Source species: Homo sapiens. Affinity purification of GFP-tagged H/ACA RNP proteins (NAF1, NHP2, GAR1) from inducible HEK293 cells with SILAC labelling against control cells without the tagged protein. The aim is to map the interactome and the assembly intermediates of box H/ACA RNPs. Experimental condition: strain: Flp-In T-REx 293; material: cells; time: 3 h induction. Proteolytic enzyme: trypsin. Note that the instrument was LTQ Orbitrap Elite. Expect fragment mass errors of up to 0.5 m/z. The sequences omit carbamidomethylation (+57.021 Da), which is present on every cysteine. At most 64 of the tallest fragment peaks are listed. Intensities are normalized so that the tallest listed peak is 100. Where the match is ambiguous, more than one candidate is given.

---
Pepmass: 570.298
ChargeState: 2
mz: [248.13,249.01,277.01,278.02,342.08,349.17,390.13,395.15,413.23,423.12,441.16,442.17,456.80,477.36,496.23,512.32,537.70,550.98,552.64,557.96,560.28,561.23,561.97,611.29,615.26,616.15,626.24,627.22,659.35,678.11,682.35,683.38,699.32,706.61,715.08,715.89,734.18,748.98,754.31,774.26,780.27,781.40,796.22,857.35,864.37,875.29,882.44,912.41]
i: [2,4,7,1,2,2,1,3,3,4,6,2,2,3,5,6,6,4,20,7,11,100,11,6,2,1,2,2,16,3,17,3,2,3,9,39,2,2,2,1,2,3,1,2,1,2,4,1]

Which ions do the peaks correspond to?
248.13  y2 +PK[+4.0251]
349.17  y3 +T
496.23  y4 +F
611.29  y5 +D
682.35  y6 +A
781.40  y7 +V
882.44  y8 +T
342.08  b3-NH3
441.16  b4-NH3
512.32  b5-NH3
626.24  b6-H2O
875.29  b8-NH3
561.23  p-H2O++
561.97  p-NH3++
442.17  b4-NH3 M+1
683.38  y6 M+1

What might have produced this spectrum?
QETVADFTPK[+4.0251], probability 0.99

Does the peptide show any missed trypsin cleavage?
Missed cleavages: none.

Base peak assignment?
The peak at m/z 561.23 comes from p-H2O++, that is, the whole peptide after loss of water.

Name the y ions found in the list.
y2, y3, y4, y5, y6, y7 and y8.

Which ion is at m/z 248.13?
The ion at m/z 248.13 is y2, corresponding to the last 2 residues (PK), charge 1+.